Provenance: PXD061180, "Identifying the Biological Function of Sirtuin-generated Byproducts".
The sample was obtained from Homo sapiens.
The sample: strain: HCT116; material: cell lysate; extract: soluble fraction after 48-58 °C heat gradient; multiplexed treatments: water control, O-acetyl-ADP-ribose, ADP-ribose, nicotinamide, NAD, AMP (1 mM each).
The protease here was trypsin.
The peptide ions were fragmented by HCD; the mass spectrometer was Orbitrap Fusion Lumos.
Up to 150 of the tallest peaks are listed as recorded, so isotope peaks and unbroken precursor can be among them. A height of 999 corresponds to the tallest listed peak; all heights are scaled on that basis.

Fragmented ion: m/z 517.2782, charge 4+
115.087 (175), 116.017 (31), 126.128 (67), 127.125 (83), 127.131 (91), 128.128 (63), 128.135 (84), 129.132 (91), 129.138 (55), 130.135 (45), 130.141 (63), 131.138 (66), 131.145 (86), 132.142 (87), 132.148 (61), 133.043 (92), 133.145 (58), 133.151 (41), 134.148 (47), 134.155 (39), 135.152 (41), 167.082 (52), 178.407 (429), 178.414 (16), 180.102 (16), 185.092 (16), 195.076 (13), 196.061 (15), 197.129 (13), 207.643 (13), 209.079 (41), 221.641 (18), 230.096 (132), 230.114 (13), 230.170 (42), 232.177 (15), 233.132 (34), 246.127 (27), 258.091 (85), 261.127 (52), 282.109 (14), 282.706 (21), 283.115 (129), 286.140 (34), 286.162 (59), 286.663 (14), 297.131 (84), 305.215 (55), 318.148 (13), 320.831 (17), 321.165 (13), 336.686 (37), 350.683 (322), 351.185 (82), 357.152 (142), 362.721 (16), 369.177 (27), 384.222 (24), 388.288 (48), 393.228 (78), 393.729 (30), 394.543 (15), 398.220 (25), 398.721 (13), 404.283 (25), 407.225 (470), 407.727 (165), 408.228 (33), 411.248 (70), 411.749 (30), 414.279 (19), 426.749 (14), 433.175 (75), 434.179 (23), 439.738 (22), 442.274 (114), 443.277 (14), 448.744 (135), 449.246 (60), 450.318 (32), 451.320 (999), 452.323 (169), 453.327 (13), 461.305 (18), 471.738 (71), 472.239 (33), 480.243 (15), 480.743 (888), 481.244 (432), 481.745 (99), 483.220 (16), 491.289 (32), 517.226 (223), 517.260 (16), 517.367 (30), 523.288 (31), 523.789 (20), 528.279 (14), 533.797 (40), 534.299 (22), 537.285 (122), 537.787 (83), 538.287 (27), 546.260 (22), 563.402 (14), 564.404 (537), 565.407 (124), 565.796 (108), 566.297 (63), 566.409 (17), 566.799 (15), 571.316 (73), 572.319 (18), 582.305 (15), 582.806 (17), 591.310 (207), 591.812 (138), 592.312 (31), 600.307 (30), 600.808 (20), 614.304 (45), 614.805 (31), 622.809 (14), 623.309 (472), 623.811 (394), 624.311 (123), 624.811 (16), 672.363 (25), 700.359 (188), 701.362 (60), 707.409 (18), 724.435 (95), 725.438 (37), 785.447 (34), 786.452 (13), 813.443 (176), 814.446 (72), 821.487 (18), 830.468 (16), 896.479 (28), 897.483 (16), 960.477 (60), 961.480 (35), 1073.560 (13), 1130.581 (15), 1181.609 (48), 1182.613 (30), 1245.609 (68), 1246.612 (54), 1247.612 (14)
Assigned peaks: 451.320: y(1) +K(tmtpro) | 564.404: y(2) +L | 282.706: y(2)(2+) | 724.435: y(3) +C(cam) | 362.721: y(3)(2+) | 821.487: y(4) +P | 411.248: y(4)(2+) | 442.274: b(1) +(tmtpro)-H | 221.641: b(1)(2+) | 571.316: b(2) +E | 286.162: b(2)(2+) | 700.359: b(3) +E | 350.683: b(3)(2+) | 813.443: b(4) +L | 407.225: b(4)(2+) | 960.477: b(5) +M(ox) | 480.743: b(5)(2+) | 1073.560: b(6) +L | 537.285: b(6)(2+) | 1130.581: b(7) +G | 565.796: b(7)(2+) | 1245.609: b(8) +D | 623.309: b(8)(2+) | 707.409: y(3)-NH3 | 398.220: b(4)-H2O(2+) | 896.479: b(5)-CH4SO | 471.738: b(5)-H2O(2+) | 528.279: b(6)-H2O(2+) | 1181.609: b(8)-CH4SO | 614.304: b(8)-H2O(2+) | 414.279: a(1) | 672.363: a(3) | 785.447: a(4) | 230.096: int PC(cam)-CO | 233.132: int LM(ox)-CO | 258.091: int PC(cam) | 261.127: int LM(ox) | 286.140: int LGD | 318.148: int M(ox)LG | 433.175: int M(ox)LGD | 133.043: C(cam) immonium | 305.215: whole tag | 126.128: reporter | 127.125: reporter | 127.131: reporter | 128.128: reporter | 128.135: reporter | 129.132: reporter | 129.138: reporter | 130.135: reporter | 130.141: reporter | 131.138: reporter | 131.145: reporter | 132.142: reporter | 132.148: reporter | 133.145: reporter | 133.151: reporter | 134.148: reporter | 134.155: reporter | 135.152: reporter | 286.663: b(2)(2+) iso1 | 351.185: b(3)(2+) iso1 | 398.721: b(4)-H2O(2+) iso1 | 407.727: b(4)(2+) iso1 | 408.228: b(4)(2+) iso2 | 411.749: y(4)(2+) iso1 | 434.179: int M(ox)LGD iso1 | 443.277: b(1) iso1 | 452.323: y(1) iso1 | 453.327: y(1) iso2 | 472.239: b(5)-H2O(2+) iso1 | 481.244: b(5)(2+) iso1 | 481.745: b(5)(2+) iso2 | 537.787: b(6)(2+) iso1 | 538.287: b(6)(2+) iso2 | 565.407: y(2) iso1 | 566.297: b(7)(2+) iso1 | 566.409: y(2) iso2 | 566.799: b(7)(2+) iso2 | 572.319: b(2) iso1 | 614.805: b(8)-H2O(2+) iso1 | 623.811: b(8)(2+) iso1 | 624.311: b(8)(2+) iso2 | 624.811: b(8)(2+) iso3 | 701.362: b(3) iso1 | 725.438: y(3) iso1 | 786.452: a(4) iso1 | 814.446: b(4) iso1 | 897.483: b(5)-CH4SO iso1 | 961.480: b(5) iso1 | 1182.613: b(8)-CH4SO iso1 | 1246.612: b(8) iso1 | 1247.612: b(8) iso2
Top candidate: (tmtpro)-HEELM(ox)LGDPC(cam)LK(tmtpro) - very high
Calculated monoisotopic mass: 2065.0833 Da; Mass error: +0.2 ppm; Share of listed intensity explained: 77%; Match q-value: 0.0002; From protein: Bifunctional glutamate/proline--tRNA ligase (EPRS1, P07814); Taxon: Homo sapiens; Order not fixed by the main ion series: none